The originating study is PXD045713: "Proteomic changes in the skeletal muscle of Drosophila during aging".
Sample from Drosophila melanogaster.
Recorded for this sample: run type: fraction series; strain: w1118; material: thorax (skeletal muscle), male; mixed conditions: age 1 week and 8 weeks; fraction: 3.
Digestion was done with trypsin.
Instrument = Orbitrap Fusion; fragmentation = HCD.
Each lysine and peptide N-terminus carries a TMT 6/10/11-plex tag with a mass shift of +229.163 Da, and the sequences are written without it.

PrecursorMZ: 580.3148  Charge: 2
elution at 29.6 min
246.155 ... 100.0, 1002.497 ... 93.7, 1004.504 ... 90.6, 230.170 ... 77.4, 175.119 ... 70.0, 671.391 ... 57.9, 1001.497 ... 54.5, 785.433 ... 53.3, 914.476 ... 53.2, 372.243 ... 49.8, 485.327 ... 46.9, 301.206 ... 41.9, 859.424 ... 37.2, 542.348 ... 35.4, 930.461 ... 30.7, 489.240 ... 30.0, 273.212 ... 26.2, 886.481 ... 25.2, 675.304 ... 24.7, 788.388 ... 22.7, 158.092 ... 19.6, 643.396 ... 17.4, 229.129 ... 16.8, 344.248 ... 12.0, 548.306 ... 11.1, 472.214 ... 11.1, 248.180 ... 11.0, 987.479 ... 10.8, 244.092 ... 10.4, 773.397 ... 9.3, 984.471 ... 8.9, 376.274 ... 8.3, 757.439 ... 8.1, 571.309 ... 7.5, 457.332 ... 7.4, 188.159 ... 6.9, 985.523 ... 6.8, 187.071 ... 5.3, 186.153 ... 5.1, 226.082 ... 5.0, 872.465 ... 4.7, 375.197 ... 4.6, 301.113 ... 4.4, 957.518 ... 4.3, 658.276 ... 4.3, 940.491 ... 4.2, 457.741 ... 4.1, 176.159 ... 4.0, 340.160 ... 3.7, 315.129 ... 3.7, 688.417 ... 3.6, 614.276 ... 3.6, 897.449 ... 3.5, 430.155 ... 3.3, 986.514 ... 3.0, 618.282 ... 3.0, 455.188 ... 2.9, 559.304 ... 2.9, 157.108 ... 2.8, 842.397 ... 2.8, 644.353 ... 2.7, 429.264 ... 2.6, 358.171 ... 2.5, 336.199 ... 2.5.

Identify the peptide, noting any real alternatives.
AALGENEAR
Conf.: 99%

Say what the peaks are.
157.108 -> y1-H2O, 158.092 -> y1-NH3, 175.119 -> y1, 187.071 -> int GE, 226.082 -> int EN-H2O, 229.129 -> y2-NH3, 230.170 -> tag ion, 244.092 -> int EN, 246.155 -> y2, 273.212 -> a1, 301.113 -> int GEN, 301.206 -> b1, 315.129 -> int NEA, 344.248 -> a2, 358.171 -> y3-NH3, 372.243 -> b2, 375.197 -> y3, 430.155 -> int GENE, 457.332 -> a3, 472.214 -> y4-NH3, 485.327 -> b3, 489.240 -> y4, 542.348 -> b4, 571.309 -> parent-H2O(2+), 618.282 -> y5, 643.396 -> a5, 658.276 -> y6-NH3, 671.391 -> b5, 675.304 -> y6, 757.439 -> a6, 785.433 -> b6, 788.388 -> y7, 842.397 -> y8-NH3, 859.424 -> y8, 886.481 -> a7, 897.449 -> b7-NH3, 914.476 -> b7

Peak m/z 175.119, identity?
The signal at m/z 175.119 corresponds to y1, namely the last residue (R), charge 1+.